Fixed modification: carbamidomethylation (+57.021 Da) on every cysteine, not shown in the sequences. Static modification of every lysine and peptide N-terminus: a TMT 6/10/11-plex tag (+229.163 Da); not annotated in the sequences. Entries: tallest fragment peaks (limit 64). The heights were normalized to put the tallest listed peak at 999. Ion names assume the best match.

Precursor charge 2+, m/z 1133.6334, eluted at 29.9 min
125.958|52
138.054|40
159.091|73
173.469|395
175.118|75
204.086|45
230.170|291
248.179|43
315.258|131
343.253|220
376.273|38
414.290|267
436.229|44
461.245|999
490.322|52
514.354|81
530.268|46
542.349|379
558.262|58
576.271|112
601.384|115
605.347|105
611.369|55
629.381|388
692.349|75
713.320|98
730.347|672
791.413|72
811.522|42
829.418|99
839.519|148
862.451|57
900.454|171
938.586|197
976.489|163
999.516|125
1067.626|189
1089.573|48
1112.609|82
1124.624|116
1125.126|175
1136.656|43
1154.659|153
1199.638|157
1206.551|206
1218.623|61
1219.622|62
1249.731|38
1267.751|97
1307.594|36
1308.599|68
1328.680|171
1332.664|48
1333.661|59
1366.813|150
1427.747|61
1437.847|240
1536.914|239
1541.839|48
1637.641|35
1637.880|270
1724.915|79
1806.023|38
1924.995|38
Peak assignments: 175.118 = y1 +R, 461.245 = y5, 576.271 = y6 +N[Deamidated], 730.347 = y8 +PG, 829.418 = y9 +V, 900.454 = y10 +A, 999.516 = y11 +V, 1112.609 = y12 +I, 1199.638 = y13 +S, 1328.680 = y14 +E, 1427.747 = y15 +V, 1637.880 = y17 +PL, 1724.915 = y18 +S, 343.253 = b1 +L, 414.290 = b2 +A, 542.349 = b3 +Q, 629.381 = b4 +S, 839.519 = b6 +PL, 938.586 = b7 +V, 1067.626 = b8 +E, 1154.659 = b9 +S, 1267.751 = b10 +I, 1366.813 = b11 +V, 1437.847 = b12 +A, 1536.914 = b13 +V, 1806.023 = b16 +PGN[Deamidated], 558.262 = y6-H2O, 713.320 = y8-NH3, 611.369 = b4-H2O, 1136.656 = b9-H2O, 1249.731 = b10-H2O, 315.258 = a1, 514.354 = a3, 601.384 = a4, 811.522 = a6, 1124.624 = parent-H2O²⁺, 1125.126 = parent-NH3²⁺, 230.170 = tag ion
Assignment: LAQSPLVESIVAVPGN[Deamidated]GGTAR
ID confidence: 99%
Alternatives: none in contention
PTMs: deamidation on N16 | Elemental formula: C96[13C]4H169N26[15N]O32 | Calculated monoisotopic mass: 2265.2532 Da | Share of listed intensity explained: 78% | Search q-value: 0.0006 | Source protein: Putative bifunctional purine biosynthetic protein (CTHT_0070180, G0SHI9) | Order not fixed by the main ion series: P5-L6, P14-G15, G17-A20

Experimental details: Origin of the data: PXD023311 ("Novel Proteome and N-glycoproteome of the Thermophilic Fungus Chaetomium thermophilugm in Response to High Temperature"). This sample is of Thermochaetoides thermophila origin. Experimental condition: strain: CGMCC 3.17990; material: mycelium; medium: CCM medium; time: 3 days growth; temperature: 30, 50 and 55 °C mixed in one TMT set; fraction: 9. Digestion was done with trypsin. Which instrument and fragmentation? Q Exactive Plus and HCD.